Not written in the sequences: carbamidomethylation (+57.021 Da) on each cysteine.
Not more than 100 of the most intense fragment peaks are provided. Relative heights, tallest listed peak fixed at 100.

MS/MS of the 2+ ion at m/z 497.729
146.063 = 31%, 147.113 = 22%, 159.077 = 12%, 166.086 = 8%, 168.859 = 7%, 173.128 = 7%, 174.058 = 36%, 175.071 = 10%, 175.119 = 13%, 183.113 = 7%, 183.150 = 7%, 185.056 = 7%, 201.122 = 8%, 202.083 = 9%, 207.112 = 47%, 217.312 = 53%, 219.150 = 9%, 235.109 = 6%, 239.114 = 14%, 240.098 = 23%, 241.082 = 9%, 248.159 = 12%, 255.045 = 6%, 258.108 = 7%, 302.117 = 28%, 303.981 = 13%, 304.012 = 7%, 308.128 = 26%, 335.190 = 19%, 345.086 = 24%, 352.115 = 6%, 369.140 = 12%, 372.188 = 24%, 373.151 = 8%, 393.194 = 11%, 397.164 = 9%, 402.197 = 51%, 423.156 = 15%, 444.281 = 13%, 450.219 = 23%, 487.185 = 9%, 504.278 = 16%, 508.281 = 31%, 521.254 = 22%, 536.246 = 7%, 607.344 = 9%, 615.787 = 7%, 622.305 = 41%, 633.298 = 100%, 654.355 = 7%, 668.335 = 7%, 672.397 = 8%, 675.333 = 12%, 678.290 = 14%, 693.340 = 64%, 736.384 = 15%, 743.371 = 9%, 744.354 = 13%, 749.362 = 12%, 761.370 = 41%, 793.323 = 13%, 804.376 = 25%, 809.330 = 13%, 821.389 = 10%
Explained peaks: 147.113 is y1; 248.159 is y2; 335.190 is y3; 450.219 is y4; 521.254 is y5; 622.305 is y6; 693.340 is y7; 821.389 is y8; 174.058 is b1; 302.117 is b2; 373.151 is b3; 675.333 is y7-H2O; 804.376 is y8-NH3; 402.197 is y8-H2O 2+; 146.063 is a1; 372.188 is int(QATA)
Proposed peptides:
  (ac)-MQATADSTK	99%
Modified residues: acetylation on the N-terminus
Chemical formula: C39H67N11O17S
Theoretical neutral mass: 993.4437 Da
Matched intensity: 37%
Bonds covered: 8 of 8
Residues the ladder does not order: none

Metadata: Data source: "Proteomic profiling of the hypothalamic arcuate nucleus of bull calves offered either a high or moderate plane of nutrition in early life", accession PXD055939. Taxonomy: Bos taurus. Proteolysis: trypsin. Spectra were acquired by HCD fragmentation; the instrument was Q Exactive HF.